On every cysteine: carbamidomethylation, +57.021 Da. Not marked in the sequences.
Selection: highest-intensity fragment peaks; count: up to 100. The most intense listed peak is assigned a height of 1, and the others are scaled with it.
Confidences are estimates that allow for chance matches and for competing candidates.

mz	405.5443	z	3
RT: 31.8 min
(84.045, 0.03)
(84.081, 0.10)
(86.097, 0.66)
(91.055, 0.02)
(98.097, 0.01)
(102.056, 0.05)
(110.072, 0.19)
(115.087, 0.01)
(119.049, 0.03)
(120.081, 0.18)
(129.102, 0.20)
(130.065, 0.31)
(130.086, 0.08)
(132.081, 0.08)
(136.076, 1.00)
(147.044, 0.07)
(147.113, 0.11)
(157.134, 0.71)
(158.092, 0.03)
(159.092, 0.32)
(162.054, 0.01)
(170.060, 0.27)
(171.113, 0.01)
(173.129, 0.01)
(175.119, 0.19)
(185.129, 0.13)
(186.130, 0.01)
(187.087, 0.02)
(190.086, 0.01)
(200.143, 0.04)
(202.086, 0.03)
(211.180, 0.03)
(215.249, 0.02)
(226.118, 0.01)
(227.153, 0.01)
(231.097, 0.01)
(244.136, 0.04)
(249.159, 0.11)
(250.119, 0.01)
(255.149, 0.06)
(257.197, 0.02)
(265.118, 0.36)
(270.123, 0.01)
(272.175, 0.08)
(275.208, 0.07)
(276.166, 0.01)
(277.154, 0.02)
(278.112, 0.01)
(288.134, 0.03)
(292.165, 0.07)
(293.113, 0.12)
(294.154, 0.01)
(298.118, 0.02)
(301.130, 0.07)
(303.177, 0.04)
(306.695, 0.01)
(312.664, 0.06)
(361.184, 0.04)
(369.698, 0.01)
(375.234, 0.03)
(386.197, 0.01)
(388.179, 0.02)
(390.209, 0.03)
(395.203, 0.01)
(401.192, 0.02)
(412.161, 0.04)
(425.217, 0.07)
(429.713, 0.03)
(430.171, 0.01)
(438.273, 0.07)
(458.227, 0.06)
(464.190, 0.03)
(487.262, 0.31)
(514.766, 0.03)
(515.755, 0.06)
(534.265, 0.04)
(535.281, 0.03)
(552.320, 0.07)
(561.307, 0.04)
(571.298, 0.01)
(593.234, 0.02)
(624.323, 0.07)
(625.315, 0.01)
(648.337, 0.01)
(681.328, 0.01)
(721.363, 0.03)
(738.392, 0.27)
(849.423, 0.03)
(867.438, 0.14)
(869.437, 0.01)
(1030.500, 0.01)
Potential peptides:
  ALYEWNYKK 0.99
Elemental formula: C59H83N13O15 | Theoretical neutral mass: 1213.6132 Da | Bonds covered: 7 of 8 | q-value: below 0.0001 | Protein: AAA+ ATPase domain-containing protein (FRAAL1932, Q0RPF1) | Protein positions: 90-98 | Precursor neutral mass: 1213.611 Da | Order not fixed by the main ion series: A1-L2
Fragment assignments: E-18 immonium at 84.045 | K-17 immonium at 84.081 | L/I immonium at 86.097 | E immonium at 102.056 | y1-18 at 129.102 | y1-17 at 130.086 | Y immonium at 136.076 | y1 at 147.113 | a2 at 157.134 | W immonium at 159.092 | b2 at 185.129 | b2 13C at 186.130 | internal-LY-28 at 249.159 | internal-NY-28 at 250.119 | y2-18 at 257.197 | internal-YE-28 at 265.118 | y2 at 275.208 | internal-LY at 277.154 | internal-NY at 278.112 | internal-YK at 292.165 | internal-YE at 293.113 | internal-WN at 301.130 | y5-17(2+) at 361.184 | y5(2+) at 369.698 | internal-EWN-18 at 412.161 | y6-18(2+) at 425.217 | internal-EWN at 430.171 | y3 at 438.273 | y7(2+) at 515.755 | y4 at 552.320 | internal-YEWN at 593.234 | y5-17 at 721.363 | y5 at 738.392 | y6-18 at 849.423 | y6 at 867.438 | y7 at 1030.500

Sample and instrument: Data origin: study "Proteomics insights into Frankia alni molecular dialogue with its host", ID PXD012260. Species sampled: Frankia alni ACN14a. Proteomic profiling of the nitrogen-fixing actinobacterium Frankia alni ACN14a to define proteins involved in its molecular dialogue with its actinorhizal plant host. Experimental condition: strain: ACN14a. Digestion was done with trypsin. MS used: Q Exactive.